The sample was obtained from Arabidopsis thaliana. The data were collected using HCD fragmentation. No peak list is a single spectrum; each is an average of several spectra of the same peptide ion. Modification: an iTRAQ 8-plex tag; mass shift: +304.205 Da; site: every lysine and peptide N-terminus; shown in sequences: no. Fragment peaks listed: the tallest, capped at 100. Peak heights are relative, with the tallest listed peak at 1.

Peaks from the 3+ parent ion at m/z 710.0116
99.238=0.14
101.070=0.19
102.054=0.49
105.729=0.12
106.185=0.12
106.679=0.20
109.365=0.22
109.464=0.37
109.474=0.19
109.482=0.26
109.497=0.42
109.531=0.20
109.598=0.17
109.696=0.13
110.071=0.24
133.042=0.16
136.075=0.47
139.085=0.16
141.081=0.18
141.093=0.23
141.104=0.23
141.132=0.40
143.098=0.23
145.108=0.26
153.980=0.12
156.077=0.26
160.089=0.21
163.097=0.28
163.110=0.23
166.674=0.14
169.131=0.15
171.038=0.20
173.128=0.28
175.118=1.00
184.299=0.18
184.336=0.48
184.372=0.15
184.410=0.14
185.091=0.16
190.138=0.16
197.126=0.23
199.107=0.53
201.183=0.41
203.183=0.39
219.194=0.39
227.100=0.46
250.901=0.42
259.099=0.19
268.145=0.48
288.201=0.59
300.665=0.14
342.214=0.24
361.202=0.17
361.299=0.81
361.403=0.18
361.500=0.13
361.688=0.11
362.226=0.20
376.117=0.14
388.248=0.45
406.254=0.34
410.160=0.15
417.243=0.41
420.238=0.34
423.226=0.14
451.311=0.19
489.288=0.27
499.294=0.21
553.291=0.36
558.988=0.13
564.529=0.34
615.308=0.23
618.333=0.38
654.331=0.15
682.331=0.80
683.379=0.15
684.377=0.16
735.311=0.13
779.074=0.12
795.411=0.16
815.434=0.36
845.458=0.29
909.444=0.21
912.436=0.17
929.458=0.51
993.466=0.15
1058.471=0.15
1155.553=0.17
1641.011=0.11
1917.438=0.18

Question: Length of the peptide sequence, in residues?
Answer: 15 amino acid residues.

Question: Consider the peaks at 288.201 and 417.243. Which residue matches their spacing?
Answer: The peaks are 129.042 apart, matching glutamate (E) with residue mass 129.043.

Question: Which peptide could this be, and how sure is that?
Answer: TM[Oxidation]EINPENSIM[Oxidation]DELR
Probability correct: 0.99

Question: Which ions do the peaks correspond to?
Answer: y1 +R at 175.118 | y2 +L at 288.201 | y3 +E at 417.243 | y8 at 993.466 | b1 +T at 406.254 | b2 +M[Oxidation] at 553.291 | b3 +E at 682.331 | b4 +I at 795.411 | b5 +N at 909.444 | y5-CH4SO at 615.308 | y8-CH4SO at 929.458 | y10-CH4SO at 1155.553 | b2-CH4SO at 489.288 | b3-CH4SO at 618.333 | b5-CH4SO at 845.458 | a3 at 654.331 | immonium E at 102.054